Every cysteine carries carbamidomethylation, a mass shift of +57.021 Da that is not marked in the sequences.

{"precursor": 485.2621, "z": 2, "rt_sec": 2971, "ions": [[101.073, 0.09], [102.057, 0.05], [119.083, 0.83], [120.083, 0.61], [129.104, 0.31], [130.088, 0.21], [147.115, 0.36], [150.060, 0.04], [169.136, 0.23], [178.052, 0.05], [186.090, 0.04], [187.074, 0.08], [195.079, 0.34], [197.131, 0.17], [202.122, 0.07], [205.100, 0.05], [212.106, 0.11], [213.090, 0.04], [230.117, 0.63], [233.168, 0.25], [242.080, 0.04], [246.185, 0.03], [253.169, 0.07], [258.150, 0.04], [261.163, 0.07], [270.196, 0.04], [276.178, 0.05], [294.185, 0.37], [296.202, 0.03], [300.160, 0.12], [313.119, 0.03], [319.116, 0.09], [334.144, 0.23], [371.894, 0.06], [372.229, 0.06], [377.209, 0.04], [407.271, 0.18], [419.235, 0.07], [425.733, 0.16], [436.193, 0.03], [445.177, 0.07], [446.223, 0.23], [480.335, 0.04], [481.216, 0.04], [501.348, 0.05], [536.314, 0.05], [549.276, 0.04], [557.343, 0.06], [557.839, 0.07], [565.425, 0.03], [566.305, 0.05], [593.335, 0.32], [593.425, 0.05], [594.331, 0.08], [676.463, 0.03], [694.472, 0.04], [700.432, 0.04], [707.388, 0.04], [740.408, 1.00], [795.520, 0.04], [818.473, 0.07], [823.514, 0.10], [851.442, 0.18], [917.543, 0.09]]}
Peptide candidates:
1) TQFGELFK (0.99)
Modifications: none
Precursor error: +13.3 ppm
Species: Carnobacterium divergens
Observed mass: 968.510 Da
Stretches of unproven order: T1-Q2
Ion assignments: [(147.115, "y1"), (294.185, "y2"), (407.271, "y3"), (536.314, "y4"), (593.335, "y5"), (740.408, "y6"), (230.117, "b2"), (129.104, "y1-H2O"), (130.088, "y1-NH3"), (851.442, "y7-NH3"), (425.733, "y7-H2O^2"), (212.106, "b2-H2O"), (213.090, "b2-NH3"), (202.122, "a2"), (187.074, "GE internal"), (205.100, "FG internal"), (233.168, "LF-CO internal"), (261.163, "LF internal"), (300.160, "GEL internal"), (334.144, "FGE internal"), (101.073, "imm. Q"), (102.057, "imm. E"), (120.083, "imm. F")]

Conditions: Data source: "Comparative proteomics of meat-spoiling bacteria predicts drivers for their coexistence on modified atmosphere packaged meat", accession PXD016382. Conditions of this sample: material: bacterial cells; medium: meat simulation medium; time: exponential growth phase. The peptides come from proteins digested with trypsin. Measured on Q Exactive HF-X (HCD).